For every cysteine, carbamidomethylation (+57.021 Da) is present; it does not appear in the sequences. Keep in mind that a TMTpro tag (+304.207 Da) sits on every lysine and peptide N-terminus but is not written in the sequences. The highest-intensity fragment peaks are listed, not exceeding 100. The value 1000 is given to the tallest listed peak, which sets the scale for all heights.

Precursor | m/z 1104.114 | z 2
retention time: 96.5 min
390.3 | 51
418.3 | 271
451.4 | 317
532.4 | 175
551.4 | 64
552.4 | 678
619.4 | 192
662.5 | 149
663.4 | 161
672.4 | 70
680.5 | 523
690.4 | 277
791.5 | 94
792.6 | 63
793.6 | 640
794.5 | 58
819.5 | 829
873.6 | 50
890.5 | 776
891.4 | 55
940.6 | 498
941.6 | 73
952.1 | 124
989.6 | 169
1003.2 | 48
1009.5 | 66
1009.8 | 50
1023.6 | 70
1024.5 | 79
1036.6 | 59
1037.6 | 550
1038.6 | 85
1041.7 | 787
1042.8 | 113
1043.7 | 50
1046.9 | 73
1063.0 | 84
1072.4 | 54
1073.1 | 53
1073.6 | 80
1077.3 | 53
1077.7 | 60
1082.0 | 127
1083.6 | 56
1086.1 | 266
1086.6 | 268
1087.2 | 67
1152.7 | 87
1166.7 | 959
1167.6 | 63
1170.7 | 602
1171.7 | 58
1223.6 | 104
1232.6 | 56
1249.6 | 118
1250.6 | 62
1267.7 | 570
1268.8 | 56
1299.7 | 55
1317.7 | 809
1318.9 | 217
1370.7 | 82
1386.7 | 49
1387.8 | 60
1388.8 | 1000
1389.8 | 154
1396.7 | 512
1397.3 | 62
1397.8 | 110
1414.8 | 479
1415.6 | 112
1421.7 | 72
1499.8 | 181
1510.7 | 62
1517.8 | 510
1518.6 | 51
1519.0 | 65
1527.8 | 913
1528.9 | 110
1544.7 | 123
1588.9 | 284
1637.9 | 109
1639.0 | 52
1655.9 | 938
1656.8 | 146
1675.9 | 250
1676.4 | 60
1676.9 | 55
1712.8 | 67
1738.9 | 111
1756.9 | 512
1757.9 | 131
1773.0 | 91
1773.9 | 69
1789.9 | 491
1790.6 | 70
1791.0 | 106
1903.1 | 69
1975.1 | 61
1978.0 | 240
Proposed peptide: LNSAEAFETFLQTK - confident
Mods: only the fixed ones | Explained intensity: 84% | Organism: Streptomyces formicae | Precursor neutral mass: 2206.213 Da | Order not shown by the fragments: none
Marked peaks:
- a1, 390.3
- b1, 418.3
- y1, 451.4
- b2, 532.4
- y2, 552.4
- b3, 619.4
- a4 or y3-H2O, 662.5
- y3-NH3, 663.4
- b4-H2O, 672.4
- y3, 680.5
- b4, 690.4
- a5, 791.5
- y4, 793.6
- y4 M+1, 794.5
- b5, 819.5
- b6-NH3, 873.6
- b6, 890.5
- b6 M+1, 891.4
- y5, 940.6
- y5 M+1, 941.6
- a7, 1009.5
- y6-H2O, 1023.6
- y6-NH3, 1024.5
- b7, 1037.6
- b7 M+1, 1038.6
- y6, 1041.7
- y6 M+1, 1042.8
- y7-H2O, 1152.7
- b8, 1166.7
- b8 M+1, 1167.6
- y7, 1170.7
- y7 M+1, 1171.7
- b9-H2O, 1249.6
- b9, 1267.7
- b9 M+1, 1268.8
- y8-H2O, 1299.7
- y8, 1317.7
- y8 M+1, 1318.9
- y9-H2O, 1370.7
- a10, 1386.7
- y9, 1388.8
- y9 M+1, 1389.8
- b10-H2O, 1396.7
- b10, 1414.8
- b10 M+1, 1415.6
- y10-H2O or a11, 1499.8
- y10, 1517.8
- b11, 1527.8
- b11 M+1, 1528.9
- y11, 1588.9
- b12-H2O, 1637.9
- b12, 1655.9
- b12 M+1, 1656.8
- y12, 1675.9
- b13-H2O, 1738.9
- b13, 1756.9
- b13 M+1, 1757.9
- y13-NH3, 1773.0
- y13-NH3 M+1, 1773.9
- y13, 1789.9

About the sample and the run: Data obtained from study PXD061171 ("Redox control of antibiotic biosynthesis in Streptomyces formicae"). The sample was prepared from Streptomyces formicae. The sample: material: whole-cell biomass; medium: SFM agar; time: 5 days growth. Protein cleavage by trypsin. Mass spectrometer: Orbitrap Eclipse. Fragmentation method: CID. Low-resolution MS/MS; allow 0.5 m/z on fragment masses.